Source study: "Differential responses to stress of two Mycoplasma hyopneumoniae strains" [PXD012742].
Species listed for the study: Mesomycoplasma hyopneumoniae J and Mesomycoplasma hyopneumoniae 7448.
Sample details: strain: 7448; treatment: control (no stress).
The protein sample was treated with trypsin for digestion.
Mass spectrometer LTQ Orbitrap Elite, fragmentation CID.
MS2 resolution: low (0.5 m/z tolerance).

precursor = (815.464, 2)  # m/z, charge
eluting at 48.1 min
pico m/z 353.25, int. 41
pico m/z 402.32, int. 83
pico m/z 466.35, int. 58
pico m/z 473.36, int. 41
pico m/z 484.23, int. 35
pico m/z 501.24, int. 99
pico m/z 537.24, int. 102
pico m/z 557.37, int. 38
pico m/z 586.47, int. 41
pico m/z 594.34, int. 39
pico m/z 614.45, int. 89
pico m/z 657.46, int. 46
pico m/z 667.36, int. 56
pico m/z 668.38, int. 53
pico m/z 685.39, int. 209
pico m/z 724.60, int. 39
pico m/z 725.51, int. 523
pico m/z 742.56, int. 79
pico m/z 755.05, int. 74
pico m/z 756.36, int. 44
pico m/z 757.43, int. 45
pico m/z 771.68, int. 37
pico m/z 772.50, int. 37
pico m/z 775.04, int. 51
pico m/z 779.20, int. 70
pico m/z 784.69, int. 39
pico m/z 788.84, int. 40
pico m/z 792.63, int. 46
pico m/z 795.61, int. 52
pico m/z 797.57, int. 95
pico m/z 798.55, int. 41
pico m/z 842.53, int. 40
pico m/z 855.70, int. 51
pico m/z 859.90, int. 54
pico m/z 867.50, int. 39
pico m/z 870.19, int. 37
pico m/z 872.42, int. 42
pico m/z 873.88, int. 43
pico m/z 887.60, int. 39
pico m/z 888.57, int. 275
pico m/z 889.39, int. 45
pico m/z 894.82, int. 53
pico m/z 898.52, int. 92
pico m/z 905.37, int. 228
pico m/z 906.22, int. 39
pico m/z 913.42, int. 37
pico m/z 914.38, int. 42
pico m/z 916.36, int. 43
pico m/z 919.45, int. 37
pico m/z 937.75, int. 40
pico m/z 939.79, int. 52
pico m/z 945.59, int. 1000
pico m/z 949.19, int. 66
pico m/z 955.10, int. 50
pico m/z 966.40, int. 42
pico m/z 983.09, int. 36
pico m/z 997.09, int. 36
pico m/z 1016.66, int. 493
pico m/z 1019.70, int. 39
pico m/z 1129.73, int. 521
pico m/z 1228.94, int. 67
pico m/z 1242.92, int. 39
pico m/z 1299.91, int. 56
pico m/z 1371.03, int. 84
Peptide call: MQAGILAGYPLINLR
Certainty: high, 99%
Modifications: none
Formula: C74H124N20O19S
Monoisotopic mass: 1628.9072 Da
Matched intensity: 66%
Backbone bonds with an ion: 9 of 14
Taxon: Mesomycoplasma hyopneumoniae
Measured neutral mass: 1628.913 Da
Matched peaks: 402.32 -> y3, 484.23 -> b5-NH3, 501.24 -> b5, 586.47 -> a6, 614.45 -> b6, 657.46 -> a7, 667.36 -> b7-H2O, 685.39 -> b7, 725.51 -> y6, 742.56 -> b8, 887.60 -> b9-H2O, 888.57 -> y7, 889.39 -> y7 13C, 905.37 -> b9, 906.22 -> b9 13C, 945.59 -> y8, 1016.66 -> y9, 1129.73 -> y10, 1242.92 -> y11, 1299.91 -> y12, 1371.03 -> y13